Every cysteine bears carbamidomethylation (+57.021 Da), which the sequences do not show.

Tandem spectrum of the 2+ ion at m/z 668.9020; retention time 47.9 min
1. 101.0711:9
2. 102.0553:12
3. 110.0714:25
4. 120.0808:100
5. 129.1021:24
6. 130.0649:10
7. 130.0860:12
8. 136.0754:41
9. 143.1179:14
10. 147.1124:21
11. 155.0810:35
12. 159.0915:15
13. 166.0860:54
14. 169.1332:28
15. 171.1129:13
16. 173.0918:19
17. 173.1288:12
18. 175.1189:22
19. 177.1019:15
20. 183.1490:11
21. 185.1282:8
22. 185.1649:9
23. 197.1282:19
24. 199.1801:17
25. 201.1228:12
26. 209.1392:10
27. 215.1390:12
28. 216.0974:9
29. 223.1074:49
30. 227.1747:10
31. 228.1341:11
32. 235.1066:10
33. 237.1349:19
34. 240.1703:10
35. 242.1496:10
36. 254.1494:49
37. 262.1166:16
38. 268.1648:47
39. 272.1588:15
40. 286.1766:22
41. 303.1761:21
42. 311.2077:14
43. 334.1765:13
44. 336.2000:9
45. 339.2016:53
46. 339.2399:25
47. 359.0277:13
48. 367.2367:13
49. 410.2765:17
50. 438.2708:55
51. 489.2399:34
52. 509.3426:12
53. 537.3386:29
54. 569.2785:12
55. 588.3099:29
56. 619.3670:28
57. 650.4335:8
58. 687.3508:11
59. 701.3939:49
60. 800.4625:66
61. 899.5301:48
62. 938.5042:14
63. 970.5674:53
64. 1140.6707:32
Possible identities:
- VPGLAVVLVGEQR, probability 99%
Mods: none
Theoretical neutral mass: 1335.7874 Da
Precursor mass error: +1.5 ppm
Share of listed intensity explained: 50%
Measured neutral mass: 1335.789 Da
Residues whose order the peaks leave open: G10-E11
Peaks accounted for: 101.0711 Imm-Q; 102.0553 Imm-E; 169.1332 a2; 175.1189 y1; 197.1282 b2; 242.1496 internal GLA; 254.1494 b3; 268.1648 internal PGL; 303.1761 y2; 339.2016 internal PGLA; 339.2399 a4; 367.2367 b4; 410.2765 a5; 438.2708 b5; 489.2399 y4; 509.3426 a6; 537.3386 b6; 588.3099 y5; 619.3670 y12++; 701.3939 y6; 800.4625 y7; 899.5301 y8; 970.5674 y9; 1140.6707 y11

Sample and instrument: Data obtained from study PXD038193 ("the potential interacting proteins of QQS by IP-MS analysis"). The origin of the sample is Arabidopsis thaliana. Peptides were generated by digestion with trypsin. Setup: LTQ, HCD.